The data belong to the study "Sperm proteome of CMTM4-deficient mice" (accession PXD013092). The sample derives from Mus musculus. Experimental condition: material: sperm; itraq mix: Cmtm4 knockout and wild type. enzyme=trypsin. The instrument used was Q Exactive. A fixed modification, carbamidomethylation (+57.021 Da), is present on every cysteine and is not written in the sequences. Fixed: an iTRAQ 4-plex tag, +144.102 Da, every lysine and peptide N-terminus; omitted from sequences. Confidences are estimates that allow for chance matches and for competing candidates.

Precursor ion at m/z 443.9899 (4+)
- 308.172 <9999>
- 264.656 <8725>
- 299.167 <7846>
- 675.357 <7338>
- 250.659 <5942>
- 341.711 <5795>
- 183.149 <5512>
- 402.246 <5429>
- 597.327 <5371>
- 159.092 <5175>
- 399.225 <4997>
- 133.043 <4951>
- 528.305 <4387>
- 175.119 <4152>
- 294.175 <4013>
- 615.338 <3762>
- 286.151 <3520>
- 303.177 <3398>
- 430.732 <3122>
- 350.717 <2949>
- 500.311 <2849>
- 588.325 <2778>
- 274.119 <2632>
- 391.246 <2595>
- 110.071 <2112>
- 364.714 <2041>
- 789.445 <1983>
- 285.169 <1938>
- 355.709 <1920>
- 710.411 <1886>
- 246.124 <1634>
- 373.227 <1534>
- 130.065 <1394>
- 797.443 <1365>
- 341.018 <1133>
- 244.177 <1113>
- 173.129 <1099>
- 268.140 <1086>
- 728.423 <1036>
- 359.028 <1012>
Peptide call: VFHSLCPISWVQR
Probability correct: 0.99
Other contenders: none close
Modifications: only the fixed ones
Theoretical neutral mass: 1771.9314 Da
Error: -0.5 ppm
Explained intensity: 70%
Backbone bonds with an ion: 10 of 12
Precursor neutral mass: 1771.930 Da
Order not fixed by the main ion series: C6-I8
Peak identities:
- 308.172 <9999> b4^2+
- 264.656 <8725> b3^2+
- 299.167 <7846> b4-H2O^2+
- 675.357 <7338> y5
- 250.659 <5942> ?
- 341.711 <5795> ?
- 183.149 <5512> ?
- 402.246 <5429> y3
- 597.327 <5371> b4-H2O
- 159.092 <5175> imm. W
- 399.225 <4997> ?
- 133.043 <4951> imm. C(cam)
- 528.305 <4387> b3
- 175.119 <4152> y1
- 294.175 <4013> ?
- 615.338 <3762> b4
- 286.151 <3520> y2-NH3
- 303.177 <3398> y2
- 430.732 <3122> ?
- 350.717 <2949> ?
- 500.311 <2849> a3
- 588.325 <2778> y4
- 274.119 <2632> int. SW
- 391.246 <2595> b2
- 110.071 <2112> imm. H
- 364.714 <2041> b5^2+
- 789.445 <1983> ?
- 285.169 <1938> y2-H2O
- 355.709 <1920> b5-H2O^2+
- 710.411 <1886> b5-H2O
- 246.124 <1634> int. SW-CO
- 373.227 <1534> ?
- 130.065 <1394> ?
- 797.443 <1365> ?
- 341.018 <1133> ?
- 244.177 <1113> b1
- 173.129 <1099> ?
- 268.140 <1086> ?
- 728.423 <1036> b5
- 359.028 <1012> ?